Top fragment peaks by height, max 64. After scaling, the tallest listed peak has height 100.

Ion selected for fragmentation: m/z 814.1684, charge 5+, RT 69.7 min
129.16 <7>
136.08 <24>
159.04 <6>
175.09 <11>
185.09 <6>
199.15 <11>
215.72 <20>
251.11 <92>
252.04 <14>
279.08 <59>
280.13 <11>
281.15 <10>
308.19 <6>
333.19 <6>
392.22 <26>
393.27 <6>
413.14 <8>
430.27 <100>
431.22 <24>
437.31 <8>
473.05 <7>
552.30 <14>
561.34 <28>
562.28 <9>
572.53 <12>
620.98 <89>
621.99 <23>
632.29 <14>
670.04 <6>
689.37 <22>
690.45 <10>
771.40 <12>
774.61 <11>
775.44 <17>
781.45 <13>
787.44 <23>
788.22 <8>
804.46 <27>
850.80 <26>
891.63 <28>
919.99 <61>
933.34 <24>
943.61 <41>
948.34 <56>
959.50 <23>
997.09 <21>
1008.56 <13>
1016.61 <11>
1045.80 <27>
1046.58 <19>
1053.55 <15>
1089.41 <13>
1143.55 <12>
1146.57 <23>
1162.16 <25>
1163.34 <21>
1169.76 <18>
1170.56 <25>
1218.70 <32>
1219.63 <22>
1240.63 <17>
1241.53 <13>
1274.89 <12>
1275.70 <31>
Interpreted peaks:
175.09: y1 +R
333.19: y3 +SA
430.27: y4 +P
215.72: y4 2+
561.34: y5 +M
632.29: y6 +A
689.37: y7 +G
804.46: y8 +D
933.34: y9 +E
1143.55: y11 +PL
572.53: y11 2+
1240.63: y12 +P
620.98: y12 2+
279.08: b2 +DY
392.22: b3 +L
1045.80: b26 3+
1169.76: b30 3+
251.11: a2
1008.56: b17-H2O 2+ or y18-H2O 2+
1274.89: b33 3+ or b21 2+
136.08: Imm-Y
159.04: Imm-W
393.27: b3 isotope
431.22: y4 isotope
562.28: y5 isotope
690.45: y7 isotope
1241.53: y12 isotope
Candidate sequences:
- DYLLCDYNRDGDSYRSPWSNKYDPPLEDGAMPSAR (very likely, 90%)
Chemical formula: C176H256N48O60S2
Precursor mass error: +3.9 ppm
Intensity explained: 51%
Bonds covered: 12 of 34
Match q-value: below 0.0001
Protein: F-actin-capping protein subunit beta (Capzb, P47757)
Location: 58-92
Taxon: Mus musculus
Observed mass: 4065.806 Da
Residues the ladder does not order: D1-Y2, L4-D23, P25-L26, S33-A34

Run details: The sample was prepared from Mus musculus. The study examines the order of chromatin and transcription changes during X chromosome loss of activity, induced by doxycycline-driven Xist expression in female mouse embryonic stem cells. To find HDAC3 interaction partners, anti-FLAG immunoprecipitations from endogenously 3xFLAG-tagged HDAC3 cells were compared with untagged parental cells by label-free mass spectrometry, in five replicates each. Conditions of this sample: strain: TX1072 female embryonic stem cell line or derived clone; material: embryonic stem cell nuclear extract; extract: anti-FLAG immunoprecipitation, on-bead digest. The enzyme used for digestion was trypsin. Instrument: Orbitrap Fusion; fragmentation: HCD. Expect fragment mass errors of up to 0.5 m/z.